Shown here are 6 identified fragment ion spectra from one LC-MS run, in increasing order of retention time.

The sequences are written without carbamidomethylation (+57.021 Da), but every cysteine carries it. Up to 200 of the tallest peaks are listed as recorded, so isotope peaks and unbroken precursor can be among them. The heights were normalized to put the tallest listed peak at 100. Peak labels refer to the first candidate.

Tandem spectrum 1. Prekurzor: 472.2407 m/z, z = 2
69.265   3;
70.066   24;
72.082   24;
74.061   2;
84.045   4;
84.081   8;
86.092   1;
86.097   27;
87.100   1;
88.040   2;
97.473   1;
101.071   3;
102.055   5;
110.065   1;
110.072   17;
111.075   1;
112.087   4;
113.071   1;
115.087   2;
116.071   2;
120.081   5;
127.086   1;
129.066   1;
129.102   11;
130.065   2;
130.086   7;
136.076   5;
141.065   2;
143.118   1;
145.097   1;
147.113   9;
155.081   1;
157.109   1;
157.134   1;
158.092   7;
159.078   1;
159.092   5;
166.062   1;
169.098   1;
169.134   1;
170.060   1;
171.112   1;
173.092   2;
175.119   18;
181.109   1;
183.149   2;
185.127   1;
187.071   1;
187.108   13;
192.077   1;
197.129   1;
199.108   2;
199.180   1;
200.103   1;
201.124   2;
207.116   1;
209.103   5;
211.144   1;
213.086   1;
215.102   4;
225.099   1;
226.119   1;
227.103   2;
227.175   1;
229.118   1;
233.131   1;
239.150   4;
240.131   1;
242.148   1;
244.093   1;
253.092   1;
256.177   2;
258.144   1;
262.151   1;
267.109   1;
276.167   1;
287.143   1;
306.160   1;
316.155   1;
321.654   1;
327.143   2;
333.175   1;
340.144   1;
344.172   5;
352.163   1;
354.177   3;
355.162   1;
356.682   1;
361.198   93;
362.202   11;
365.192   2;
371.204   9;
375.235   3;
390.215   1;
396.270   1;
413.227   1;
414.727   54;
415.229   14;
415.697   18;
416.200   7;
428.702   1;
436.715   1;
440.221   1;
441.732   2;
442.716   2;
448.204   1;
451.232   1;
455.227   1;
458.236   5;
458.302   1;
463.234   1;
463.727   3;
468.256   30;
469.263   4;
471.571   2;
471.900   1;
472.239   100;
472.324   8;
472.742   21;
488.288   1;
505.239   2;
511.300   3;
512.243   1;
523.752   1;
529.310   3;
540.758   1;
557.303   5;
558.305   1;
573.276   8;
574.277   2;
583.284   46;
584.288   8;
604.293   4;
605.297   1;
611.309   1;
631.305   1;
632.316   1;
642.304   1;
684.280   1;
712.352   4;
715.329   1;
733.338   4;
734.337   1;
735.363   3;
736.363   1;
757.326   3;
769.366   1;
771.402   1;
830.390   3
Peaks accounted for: y1 +R (175.119), y2 +W (361.198), y4 +PD (573.276), y4(2+) (287.143), y5(2+) +R (365.192), y6(2+) +V (414.727), b2 +DV (215.102), b3 +R (371.204), b4 +P (468.256), b5 +D (583.284), b6 +W (769.366), y1-H2O (157.109), y1-NH3 (158.092), y2-NH3 (344.172), y5-NH3 (712.352), y5-NH3(2+) (356.682), b3-NH3 (354.177), b4-NH3 (451.232), b4-NH3(2+) (226.119), a1 (88.040), a2 (187.108), precursor-H2O(2+) (463.234), precursor-NH3(2+) (463.727), precursor(2+) (472.239), int PD (213.086), int VR (256.177), immonium P (70.066), immonium V (72.082), immonium R-NH3 (112.087), immonium W (159.092), y2 M+1 (362.202), y6(2+) M+1 (415.229), b4 M+1 (469.263), precursor(2+) M+1 (472.742), y4 M+1 (574.277), b5 M+1 (584.288)
Proposed sequence: DVRPDWR (0.99)
Elemental formula: C41H62N14O12 | Calculated monoisotopic mass: 942.4672 Da | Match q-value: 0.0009 | Measured neutral mass: 942.467 Da

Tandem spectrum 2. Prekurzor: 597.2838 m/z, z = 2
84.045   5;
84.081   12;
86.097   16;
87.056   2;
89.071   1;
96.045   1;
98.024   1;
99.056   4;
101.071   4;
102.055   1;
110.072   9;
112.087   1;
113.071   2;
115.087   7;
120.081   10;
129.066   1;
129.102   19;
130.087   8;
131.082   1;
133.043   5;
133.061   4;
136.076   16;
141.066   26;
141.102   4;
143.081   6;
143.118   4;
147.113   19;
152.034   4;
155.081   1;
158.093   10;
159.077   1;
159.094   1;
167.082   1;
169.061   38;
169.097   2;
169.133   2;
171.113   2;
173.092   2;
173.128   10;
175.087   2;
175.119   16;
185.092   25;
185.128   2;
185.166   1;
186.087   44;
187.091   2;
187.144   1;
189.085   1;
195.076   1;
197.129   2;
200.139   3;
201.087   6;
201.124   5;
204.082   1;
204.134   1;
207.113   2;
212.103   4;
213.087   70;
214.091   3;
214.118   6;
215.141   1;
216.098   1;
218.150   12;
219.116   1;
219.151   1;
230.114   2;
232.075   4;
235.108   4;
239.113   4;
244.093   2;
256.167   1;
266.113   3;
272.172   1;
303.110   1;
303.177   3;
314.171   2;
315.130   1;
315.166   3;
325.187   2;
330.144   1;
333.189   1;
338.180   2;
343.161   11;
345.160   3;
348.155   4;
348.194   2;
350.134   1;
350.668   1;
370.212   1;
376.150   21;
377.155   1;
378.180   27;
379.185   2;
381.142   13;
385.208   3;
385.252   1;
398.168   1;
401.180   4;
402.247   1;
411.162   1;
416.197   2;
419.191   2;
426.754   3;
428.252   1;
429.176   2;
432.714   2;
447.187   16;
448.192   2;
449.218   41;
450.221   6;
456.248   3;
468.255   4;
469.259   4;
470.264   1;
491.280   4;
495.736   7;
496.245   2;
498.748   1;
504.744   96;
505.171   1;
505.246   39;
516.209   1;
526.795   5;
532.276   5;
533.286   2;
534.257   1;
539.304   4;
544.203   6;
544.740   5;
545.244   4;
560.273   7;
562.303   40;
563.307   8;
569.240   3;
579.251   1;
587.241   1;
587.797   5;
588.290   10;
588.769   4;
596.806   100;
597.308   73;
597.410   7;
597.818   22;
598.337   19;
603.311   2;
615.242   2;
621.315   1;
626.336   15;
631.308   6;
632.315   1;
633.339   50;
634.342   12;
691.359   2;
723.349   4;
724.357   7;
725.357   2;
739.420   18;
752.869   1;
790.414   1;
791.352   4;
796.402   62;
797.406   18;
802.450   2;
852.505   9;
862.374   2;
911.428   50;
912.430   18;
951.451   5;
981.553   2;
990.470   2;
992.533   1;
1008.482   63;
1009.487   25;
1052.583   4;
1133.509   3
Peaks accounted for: y1 +K (147.113), y2 +A (218.150), y3 +C (378.180), y4 +A (449.218), y5 +L (562.303), y6 +A (633.339), y7 +Y (796.402), y8 +D (911.428), y9 +P (1008.482), y9(2+) (504.744), b2 +AN (186.087), b4 +PD (398.168), y1-H2O (129.102), y1-NH3 (130.087), y2-H2O (200.139), y2-NH3 (201.124), y9-H2O (990.470), y9-H2O(2+) (495.736), b2-NH3 (169.061), b3-NH3 (266.113), b4-NH3 (381.142), b5-NH3 (544.203), b6-NH3 (615.242), a2 (158.093), precursor-NH3(2+) (588.769), int PD-CO (185.092), int AL (185.128), int YA-CO (207.113), int NP (212.103), int PD (213.087), int AC (232.075), int YA (235.108), int ALA (256.167), int ACA (303.110), int LAC (345.160), int YAL (348.194), int DYA (350.134), int PDY (376.150), int ALAC (416.197), int PDYA (447.187), int PDYAL (560.273), int PDYALA (631.308), immonium K-NH3 (84.081), immonium L/I (86.097), immonium N (87.056), immonium C(cam) (133.043), immonium Y (136.076), a2 M+1 (159.094), b2 M+1 (187.091), int PD M+1 (214.091), y2 M+1 (219.151), int PDY M+1 (377.155), y3 M+1 (379.185), int PDYA M+1 (448.192), y4 M+1 (450.221), y9(2+) M+1 (505.246), y5 M+1 (563.307), int PDYALA M+1 (632.315), y6 M+1 (634.342), y7 M+1 (797.406), y8 M+1 (912.430), y9 M+1 (1009.487)
Proposed sequence: ANPDYALACAK (0.99)
Elemental formula: C51H80N14O17S | Calculated monoisotopic mass: 1192.5547 Da | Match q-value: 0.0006 | Measured neutral mass: 1192.553 Da

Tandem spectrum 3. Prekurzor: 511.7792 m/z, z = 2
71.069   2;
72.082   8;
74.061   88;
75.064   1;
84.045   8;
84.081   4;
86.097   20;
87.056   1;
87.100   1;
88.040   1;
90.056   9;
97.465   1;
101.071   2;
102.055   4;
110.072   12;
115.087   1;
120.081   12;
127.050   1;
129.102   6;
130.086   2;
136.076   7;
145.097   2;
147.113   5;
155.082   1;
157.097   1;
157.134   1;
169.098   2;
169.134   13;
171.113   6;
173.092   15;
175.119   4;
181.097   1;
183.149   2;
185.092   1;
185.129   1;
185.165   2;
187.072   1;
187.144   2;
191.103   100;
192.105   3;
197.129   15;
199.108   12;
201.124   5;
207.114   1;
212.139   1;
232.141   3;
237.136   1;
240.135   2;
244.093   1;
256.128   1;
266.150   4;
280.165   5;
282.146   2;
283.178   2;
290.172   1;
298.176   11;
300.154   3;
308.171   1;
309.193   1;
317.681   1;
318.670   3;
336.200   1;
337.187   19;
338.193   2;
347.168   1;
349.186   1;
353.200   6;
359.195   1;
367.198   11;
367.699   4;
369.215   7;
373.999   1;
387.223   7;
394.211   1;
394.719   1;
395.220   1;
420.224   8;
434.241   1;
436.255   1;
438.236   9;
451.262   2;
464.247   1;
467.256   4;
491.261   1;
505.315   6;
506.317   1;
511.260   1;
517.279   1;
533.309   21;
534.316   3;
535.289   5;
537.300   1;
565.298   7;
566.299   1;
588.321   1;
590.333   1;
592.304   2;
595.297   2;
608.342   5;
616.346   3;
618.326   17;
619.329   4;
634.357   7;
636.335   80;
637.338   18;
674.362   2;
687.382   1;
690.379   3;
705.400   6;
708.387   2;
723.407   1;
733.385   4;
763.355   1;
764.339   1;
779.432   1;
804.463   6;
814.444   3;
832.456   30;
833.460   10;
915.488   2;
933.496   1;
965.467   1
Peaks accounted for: y1 +A (90.056), y2 +T (191.103), y3 +V (290.172), y4 +P (387.223), y8 (723.407), b2 +TP (199.108), b3 +T (300.154), b6 +PPA (565.298), b7 +A (636.335), b8 +P (733.385), b9 +V (832.456), b10 +T (933.496), y2-H2O (173.092), y4-H2O (369.215), y7-H2O (608.342), y8-H2O (705.400), b2-H2O (181.097), b3-H2O (282.146), b7-H2O (618.326), b9-H2O (814.444), b10-H2O (915.488), a1 (74.061), a2 (171.113), a6 (537.300), a9 (804.463), int PA (169.098), int PV-CO (169.134), int PV (197.129), int VT (201.124), int PAA (240.135), int PPA (266.150), int PVT-H2O (280.165), int PVT (298.176), int PPAA (337.187), int TPPA (367.198), int PPAAP (434.241), int PAAPV (436.255), int PTPPA (464.247), int PPAAPV (533.309), int PTPPAA (535.289), immonium V (72.082), a1 M+1 (75.064), y2 M+1 (192.105), int PPAA M+1 (338.193), int PPAAPV M+1 (534.316), b6 M+1 (566.299), b7-H2O M+1 (619.329), b7 M+1 (637.338), b9 M+1 (833.460)
Proposed sequence: TPTPPAAPVTA (0.99)
Elemental formula: C46H75N11O15 | Calculated monoisotopic mass: 1021.5444 Da | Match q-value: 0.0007 | Source protein: Histone (EHO51_08480, A0A3G8M6L1) | Measured neutral mass: 1021.544 Da

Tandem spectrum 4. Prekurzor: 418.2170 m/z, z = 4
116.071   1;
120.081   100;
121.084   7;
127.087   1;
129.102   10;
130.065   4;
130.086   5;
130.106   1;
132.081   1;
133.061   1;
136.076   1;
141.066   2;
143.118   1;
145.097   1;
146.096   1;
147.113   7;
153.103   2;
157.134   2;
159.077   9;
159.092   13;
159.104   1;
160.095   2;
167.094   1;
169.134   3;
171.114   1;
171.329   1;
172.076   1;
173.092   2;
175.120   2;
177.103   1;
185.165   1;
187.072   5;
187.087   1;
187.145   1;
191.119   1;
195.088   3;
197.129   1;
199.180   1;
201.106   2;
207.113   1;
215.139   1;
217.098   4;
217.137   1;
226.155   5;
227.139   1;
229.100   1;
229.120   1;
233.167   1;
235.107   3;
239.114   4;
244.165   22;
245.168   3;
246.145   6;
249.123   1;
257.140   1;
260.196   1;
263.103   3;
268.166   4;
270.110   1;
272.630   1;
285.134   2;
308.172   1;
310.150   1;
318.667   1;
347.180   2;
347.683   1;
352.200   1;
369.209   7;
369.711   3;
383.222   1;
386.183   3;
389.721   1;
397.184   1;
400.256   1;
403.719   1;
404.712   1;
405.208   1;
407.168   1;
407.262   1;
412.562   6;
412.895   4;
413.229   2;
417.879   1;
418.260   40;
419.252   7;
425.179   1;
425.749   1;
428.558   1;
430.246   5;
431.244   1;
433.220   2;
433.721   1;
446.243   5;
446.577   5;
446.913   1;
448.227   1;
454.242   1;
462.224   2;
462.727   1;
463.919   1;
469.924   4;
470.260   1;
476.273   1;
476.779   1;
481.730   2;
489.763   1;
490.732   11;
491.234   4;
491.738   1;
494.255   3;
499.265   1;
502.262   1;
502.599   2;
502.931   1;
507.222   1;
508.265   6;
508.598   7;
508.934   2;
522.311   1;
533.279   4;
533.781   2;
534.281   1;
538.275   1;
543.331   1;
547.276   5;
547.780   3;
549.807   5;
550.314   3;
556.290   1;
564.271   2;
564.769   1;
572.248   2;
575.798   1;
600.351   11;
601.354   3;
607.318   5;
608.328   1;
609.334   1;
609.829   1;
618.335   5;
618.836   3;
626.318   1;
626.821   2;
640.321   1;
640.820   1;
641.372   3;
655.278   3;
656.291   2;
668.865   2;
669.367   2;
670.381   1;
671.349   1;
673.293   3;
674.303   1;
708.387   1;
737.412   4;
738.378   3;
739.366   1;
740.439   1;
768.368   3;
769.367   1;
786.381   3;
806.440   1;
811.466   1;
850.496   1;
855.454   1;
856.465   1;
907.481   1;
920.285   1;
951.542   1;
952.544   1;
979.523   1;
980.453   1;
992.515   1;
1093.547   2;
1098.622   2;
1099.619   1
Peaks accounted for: y1 +K (147.113), y2 +P (244.165), y3 +W (430.246), y4 +L (543.331), y5 +G (600.351), y6 +H (737.412), y6(2+) (369.209), y7 +L (850.496), y7(2+) (425.749), y8 +T (951.542), y8(2+) (476.273), y9 +F (1098.622), y9(2+) (549.807), y10(2+) +H (618.335), y10(3+) (412.562), y11(2+) +T (668.865), y11(3+) (446.243), y12(3+) +A (469.924), y13(3+) +D (508.265), b2 +FD (263.103), b5 +ATH (572.248), b10(2+) (564.271), y1-H2O (129.102), y1-NH3 (130.086), y2-H2O (226.155), y2-NH3 (227.139), y3-NH3(2+) (207.113), y10-H2O(2+) (609.334), a2 (235.107), int GL-CO (143.118), int AT-CO (145.097), int DA-CO (159.077), int HG-CO (167.094), int GL (171.114), int AT (173.092), int DA (187.072), int TL-CO (187.145), int HG (195.088), int TL-H2O (197.129), int TL (215.139), int TH (239.114), int FT (249.123), int HF-CO (257.140), int HF (285.134), int LHG (308.172), int ATH (310.150), int TLH (352.200), int THF (386.183), int DATH (425.179), int GLWP (454.242), int HGLW (494.255), int HFTL (499.265), immonium F (120.081), immonium W (159.092), immonium F M+1 (121.084), y1-H2O M+1 (130.106), immonium W M+1 (160.095), y2 M+1 (245.168), y6(2+) M+1 (369.711), y10(3+) M+1 (412.895), y10(3+) M+2 (413.229), y11(3+) M+1 (446.577), y11(3+) M+2 (446.913), y12(3+) M+1 (470.260), y8(2+) M+1 (476.779), y13(3+) M+1 (508.598), y13(3+) M+2 (508.934), b10(2+) M+1 (564.769), y5 M+1 (601.354), y10(2+) M+1 (618.836), y11(2+) M+1 (669.367), y8 M+1 (952.544), y9 M+1 (1099.619)
Proposed sequence: FDATHFTLHGLWPK (0.99)
Elemental formula: C81H112N20O19 | Calculated monoisotopic mass: 1668.8413 Da | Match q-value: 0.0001 | Measured neutral mass: 1668.839 Da

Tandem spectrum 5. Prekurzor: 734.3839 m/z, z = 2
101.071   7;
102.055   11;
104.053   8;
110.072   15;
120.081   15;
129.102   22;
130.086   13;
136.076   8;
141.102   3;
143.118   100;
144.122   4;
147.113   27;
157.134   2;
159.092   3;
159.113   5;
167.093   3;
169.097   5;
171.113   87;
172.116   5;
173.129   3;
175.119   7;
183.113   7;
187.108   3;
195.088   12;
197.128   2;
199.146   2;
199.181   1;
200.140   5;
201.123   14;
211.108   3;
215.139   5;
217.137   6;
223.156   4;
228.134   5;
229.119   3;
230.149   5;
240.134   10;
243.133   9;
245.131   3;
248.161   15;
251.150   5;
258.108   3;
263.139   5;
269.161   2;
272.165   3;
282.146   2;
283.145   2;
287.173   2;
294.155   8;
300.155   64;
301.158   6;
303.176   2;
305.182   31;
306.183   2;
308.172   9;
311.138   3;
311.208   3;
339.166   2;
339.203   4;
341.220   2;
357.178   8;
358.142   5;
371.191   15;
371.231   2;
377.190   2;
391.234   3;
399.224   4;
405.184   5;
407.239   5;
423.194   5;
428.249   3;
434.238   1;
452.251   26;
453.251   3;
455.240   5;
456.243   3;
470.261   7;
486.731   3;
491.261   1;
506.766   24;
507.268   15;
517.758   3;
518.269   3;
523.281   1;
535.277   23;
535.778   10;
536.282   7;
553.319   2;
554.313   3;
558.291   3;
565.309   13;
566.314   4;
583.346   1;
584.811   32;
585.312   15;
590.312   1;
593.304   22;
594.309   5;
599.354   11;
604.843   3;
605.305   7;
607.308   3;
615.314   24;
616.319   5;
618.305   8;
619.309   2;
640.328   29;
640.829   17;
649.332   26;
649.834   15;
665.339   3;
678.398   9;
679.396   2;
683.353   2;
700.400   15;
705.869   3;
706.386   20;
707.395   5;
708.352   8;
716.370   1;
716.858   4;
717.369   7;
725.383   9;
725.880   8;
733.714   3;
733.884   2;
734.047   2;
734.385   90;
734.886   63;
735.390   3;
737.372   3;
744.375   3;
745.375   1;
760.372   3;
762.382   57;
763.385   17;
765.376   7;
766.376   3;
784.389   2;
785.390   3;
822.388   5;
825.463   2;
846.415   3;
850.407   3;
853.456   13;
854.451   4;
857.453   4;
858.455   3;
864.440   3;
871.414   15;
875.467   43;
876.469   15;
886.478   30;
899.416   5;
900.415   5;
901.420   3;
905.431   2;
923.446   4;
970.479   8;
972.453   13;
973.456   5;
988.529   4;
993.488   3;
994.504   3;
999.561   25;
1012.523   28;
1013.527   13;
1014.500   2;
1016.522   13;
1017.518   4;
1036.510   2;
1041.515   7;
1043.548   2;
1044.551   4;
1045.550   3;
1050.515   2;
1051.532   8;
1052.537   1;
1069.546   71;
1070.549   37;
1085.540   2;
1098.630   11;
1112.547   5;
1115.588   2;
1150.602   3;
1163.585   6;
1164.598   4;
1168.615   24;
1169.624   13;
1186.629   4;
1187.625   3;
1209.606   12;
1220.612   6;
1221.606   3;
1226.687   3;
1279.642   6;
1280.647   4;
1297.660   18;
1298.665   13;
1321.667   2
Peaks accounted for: y1 +K (147.113), y2 +T (248.161), y3 +G (305.182), y4 +F (452.251), y5 +Y (615.314), y6 +F (762.382), y7 +I (875.467), y8 +H (1012.523), y8(2+) (506.766), y9 +G (1069.546), y9(2+) (535.277), y10 +V (1168.615), y10(2+) (584.811), y11 +E (1297.660), y11(2+) (649.332), y12(2+) +I (705.869), b2 +GI (171.113), b3 +E (300.155), b4 +V (399.224), b6 +GH (593.304), b7 +I (706.386), b8 +F (853.456), b9 +Y (1016.522), b10 +F (1163.585), b11 +G (1220.612), b12 +T (1321.667), y1-H2O (129.102), y1-NH3 (130.086), y2-H2O (230.149), y3-H2O (287.173), y4-H2O (434.238), y6-H2O (744.375), y7-H2O (857.453), y9-H2O (1051.532), y10-H2O (1150.602), y11-H2O (1279.642), y11-H2O(2+) (640.328), b3-H2O (282.146), a2 (143.118), a4 (371.231), a6 (565.309), a7 (678.398), a8 (825.463), a9 (988.529), precursor-H2O(2+) (725.383), precursor(2+) (734.385), int GH-CO (167.093), int GH (195.088), int EV-CO (201.123), int EV-H2O (211.108), int HI-CO (223.156), int EV (229.119), int HI (251.150), int FY-CO (283.145), int VGH (294.155), int GHI (308.172), int FY (311.138), int VGHI (407.239), int GHIF (455.240), immonium E (102.055), immonium H (110.072), immonium F (120.081), immonium Y (136.076), a2 M+1 (144.122), b2 M+1 (172.116), b3 M+1 (301.158), y3 M+1 (306.183), y4 M+1 (453.251), int GHIF M+1 (456.243), y8(2+) M+1 (507.268), y9(2+) M+1 (535.778), y9(2+) M+2 (536.282), a6 M+1 (566.314), y10(2+) M+1 (585.312), b6 M+1 (594.309), y5 M+1 (616.319), y11-H2O(2+) M+1 (640.829), y11(2+) M+1 (649.834), a7 M+1 (679.396), b7 M+1 (707.395), precursor-H2O(2+) M+1 (725.880), precursor(2+) M+1 (734.886), precursor(2+) M+2 (735.390), y6-H2O M+1 (745.375), y6 M+1 (763.385), y7-H2O M+1 (858.455), y7 M+1 (876.469), y8 M+1 (1013.527), b9 M+1 (1017.518), y9-H2O M+1 (1052.537), y9 M+1 (1070.549), b10 M+1 (1164.598), y10 M+1 (1169.624), b11 M+1 (1221.606), y11-H2O M+1 (1280.647), y11 M+1 (1298.665)
Proposed sequence: GIEVGHIFYFGTK (0.99)
Elemental formula: C71H102N16O18 | Calculated monoisotopic mass: 1466.7558 Da | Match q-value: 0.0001 | Measured neutral mass: 1466.753 Da
Apparently also in the isolation window: IEQVLWTPVVER, 2+, precursor 734.91. Ions: y1 (175.119), b2 (243.133), b3 (371.191), b4 (470.261), b5 (583.346), y5 (599.354), y6 (700.400), y7 (886.478), y8 (999.561), y9 (1098.630), y10 (1226.687)

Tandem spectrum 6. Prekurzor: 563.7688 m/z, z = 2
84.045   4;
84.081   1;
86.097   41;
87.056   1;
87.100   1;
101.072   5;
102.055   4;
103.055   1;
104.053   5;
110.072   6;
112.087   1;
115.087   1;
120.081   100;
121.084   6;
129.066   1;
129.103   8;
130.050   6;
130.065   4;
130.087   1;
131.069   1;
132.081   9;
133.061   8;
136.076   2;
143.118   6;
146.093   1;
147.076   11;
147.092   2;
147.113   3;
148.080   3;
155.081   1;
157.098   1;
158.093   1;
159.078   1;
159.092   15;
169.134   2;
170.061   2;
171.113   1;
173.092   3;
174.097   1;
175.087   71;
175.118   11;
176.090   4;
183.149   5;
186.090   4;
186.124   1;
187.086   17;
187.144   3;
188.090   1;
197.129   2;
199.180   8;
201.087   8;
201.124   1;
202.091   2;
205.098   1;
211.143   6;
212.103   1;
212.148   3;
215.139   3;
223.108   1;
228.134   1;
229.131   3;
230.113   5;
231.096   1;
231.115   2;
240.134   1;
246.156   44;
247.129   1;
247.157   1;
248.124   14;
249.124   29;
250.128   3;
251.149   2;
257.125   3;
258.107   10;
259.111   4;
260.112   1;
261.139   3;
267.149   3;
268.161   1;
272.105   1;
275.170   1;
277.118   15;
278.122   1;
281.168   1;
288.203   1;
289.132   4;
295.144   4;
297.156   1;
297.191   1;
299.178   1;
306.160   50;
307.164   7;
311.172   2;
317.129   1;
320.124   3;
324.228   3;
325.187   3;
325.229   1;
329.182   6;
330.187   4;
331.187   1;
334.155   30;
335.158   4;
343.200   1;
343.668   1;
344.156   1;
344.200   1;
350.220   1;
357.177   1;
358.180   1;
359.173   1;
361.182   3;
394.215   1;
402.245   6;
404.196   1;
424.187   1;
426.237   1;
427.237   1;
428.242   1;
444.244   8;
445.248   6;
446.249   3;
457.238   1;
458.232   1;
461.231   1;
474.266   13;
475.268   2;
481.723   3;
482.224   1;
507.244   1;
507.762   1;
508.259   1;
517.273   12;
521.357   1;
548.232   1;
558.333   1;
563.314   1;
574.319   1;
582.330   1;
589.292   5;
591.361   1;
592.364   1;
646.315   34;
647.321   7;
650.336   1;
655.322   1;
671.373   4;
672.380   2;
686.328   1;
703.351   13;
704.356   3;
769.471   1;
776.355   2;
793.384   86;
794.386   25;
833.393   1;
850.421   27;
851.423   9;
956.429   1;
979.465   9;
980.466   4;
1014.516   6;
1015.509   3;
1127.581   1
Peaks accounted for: y1 +R (175.118), y2 +L (288.203), y3 +N (402.245), y4 +D (517.273), y5 +W (703.351), y6 +F (850.421), y7 +E (979.465), b2 +FE (277.118), b3 +F (424.187), y1-NH3 (158.093), y5-NH3 (686.328), y5-NH3(2+) (343.668), y6-NH3 (833.393), y7-NH3(2+) (481.723), a2 (249.124), immonium E-H2O (84.045), immonium L/I (86.097), immonium N (87.056), immonium E (102.055), immonium R-NH3 (112.087), immonium F (120.081), immonium W (159.092), immonium L/I M+1 (87.100), immonium F M+1 (121.084), a2 M+1 (250.128), b2 M+1 (278.122), y7-NH3(2+) M+1 (482.224), y5 M+1 (704.356), y6 M+1 (851.423), y7 M+1 (980.466)
Proposed sequence: FEFWDNLR (0.99)
Elemental formula: C54H71N13O14 | Calculated monoisotopic mass: 1125.5243 Da | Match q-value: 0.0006 | Source protein: Membrane protein insertase YidC (yidC, A0ABX6EF81) | Measured neutral mass: 1125.523 Da

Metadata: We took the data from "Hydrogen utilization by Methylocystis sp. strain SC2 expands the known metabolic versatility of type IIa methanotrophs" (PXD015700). The sample was sourced from Methylocystis hydrogenophila. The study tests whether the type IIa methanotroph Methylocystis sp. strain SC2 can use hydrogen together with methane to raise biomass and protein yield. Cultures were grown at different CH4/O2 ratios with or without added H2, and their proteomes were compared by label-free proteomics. Recorded for this sample: strain: SC2; material: cells. Digested with trypsin. Spectrometer: Q Exactive.